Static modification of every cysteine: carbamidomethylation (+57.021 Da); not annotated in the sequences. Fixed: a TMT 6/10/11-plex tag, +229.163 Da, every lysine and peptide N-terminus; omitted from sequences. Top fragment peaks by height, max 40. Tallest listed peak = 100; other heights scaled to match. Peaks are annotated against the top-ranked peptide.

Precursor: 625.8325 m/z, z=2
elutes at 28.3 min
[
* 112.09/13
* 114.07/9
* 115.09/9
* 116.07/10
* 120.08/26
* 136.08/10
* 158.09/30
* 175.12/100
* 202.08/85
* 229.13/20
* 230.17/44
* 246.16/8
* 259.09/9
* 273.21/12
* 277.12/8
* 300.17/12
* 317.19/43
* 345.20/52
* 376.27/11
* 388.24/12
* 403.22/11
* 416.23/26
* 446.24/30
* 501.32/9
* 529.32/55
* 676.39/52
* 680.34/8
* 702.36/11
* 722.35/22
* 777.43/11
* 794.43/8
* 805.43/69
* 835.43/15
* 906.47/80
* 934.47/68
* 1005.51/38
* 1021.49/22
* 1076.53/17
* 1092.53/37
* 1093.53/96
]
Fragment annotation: 175.12 y1+ +R; 246.16 y2+ +A; 317.19 y3+ +A; 446.24 y4+ +E; 722.35 y6+ +FE; 835.43 y7+ +L; 906.47 y8+ +A; 345.20 b1+ +D; 416.23 b2+ +A; 529.32 b3+ +L; 676.39 b4+ +F; 805.43 b5+ +E; 934.47 b6+ +E; 1005.51 b7+ +A; 158.09 y1-NH3+; 229.13 y2-NH3+; 300.17 y3-NH3+; 388.24 a2+; 501.32 a3+; 777.43 a5+; 259.09 int(EE); 277.12 int(FE); 112.09 R-NH3 immonium; 120.08 F immonium; 230.17 tag ion
Matches:
#1 DALFEEAAR: very high, 99%
Chemical formula: C52[13C]4H88N13[15N]O18
Calculated mass: 1249.6506 Da
Mass error: -0.1 ppm
Matched intensity: 71%
Bonds covered: 8 of 8

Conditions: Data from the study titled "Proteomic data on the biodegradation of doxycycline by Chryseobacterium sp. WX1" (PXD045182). Source organism: Chryseobacterium sp. P567. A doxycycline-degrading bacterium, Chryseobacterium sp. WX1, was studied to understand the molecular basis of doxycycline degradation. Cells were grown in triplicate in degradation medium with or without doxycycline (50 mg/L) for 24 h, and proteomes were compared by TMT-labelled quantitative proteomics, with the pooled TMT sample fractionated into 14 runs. Conditions of this sample: strain: WX1; material: cells; time: 24 h; medium: doxycycline degradation medium. The digestion used trypsin. Acquired on Orbitrap Exploris 480 with HCD.